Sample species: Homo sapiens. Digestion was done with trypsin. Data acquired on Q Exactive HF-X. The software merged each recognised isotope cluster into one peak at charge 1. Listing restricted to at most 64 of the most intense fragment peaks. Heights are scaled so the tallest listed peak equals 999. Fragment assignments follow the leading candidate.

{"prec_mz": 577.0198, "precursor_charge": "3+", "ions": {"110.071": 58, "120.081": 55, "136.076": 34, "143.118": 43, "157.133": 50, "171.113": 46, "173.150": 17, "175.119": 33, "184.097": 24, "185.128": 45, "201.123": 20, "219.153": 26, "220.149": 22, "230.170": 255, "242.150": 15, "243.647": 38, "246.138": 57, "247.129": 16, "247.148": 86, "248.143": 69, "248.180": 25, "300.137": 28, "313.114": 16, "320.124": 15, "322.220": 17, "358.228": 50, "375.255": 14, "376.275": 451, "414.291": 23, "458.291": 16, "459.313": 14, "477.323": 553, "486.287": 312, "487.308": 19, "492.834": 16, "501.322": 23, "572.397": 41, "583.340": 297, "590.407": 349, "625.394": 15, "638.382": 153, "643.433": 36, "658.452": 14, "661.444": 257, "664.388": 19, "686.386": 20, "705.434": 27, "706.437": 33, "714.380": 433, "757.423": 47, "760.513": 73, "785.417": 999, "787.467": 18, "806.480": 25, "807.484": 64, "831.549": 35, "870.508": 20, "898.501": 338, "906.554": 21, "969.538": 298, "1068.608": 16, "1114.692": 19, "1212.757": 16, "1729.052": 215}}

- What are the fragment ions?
  - 143.118: AV-CO internal
- 157.133: AL-CO internal
- 171.113: AV internal
- 185.128: AL internal
- 230.170: cleaved tag
- 242.150: AVA internal
- 300.137: PMA internal
- 322.220: y4-H2O 2+
- 358.228: b1
- 376.275: y1
- 458.291: a2
- 459.313: y2-H2O
- 477.323: y2
- 486.287: b2
- 572.397: y3-H2O
- 583.340: b3
- 590.407: y3
- 643.433: y4-H2O
- 661.444: y4
- 686.386: a4
- 714.380: b4
- 757.423: a5
- 760.513: y5
- 785.417: b5
- 831.549: y6
- 870.508: a6
- 898.501: b6
- 969.538: b7
- 1068.608: b8
- 1729.052: prec

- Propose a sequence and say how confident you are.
  [TMT6plex]-QQPMALAVALTK[TMT6plex], very high, 99%

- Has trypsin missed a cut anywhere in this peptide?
  It has none.

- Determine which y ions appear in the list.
  y1, y2, y3, y4, y5 and y6.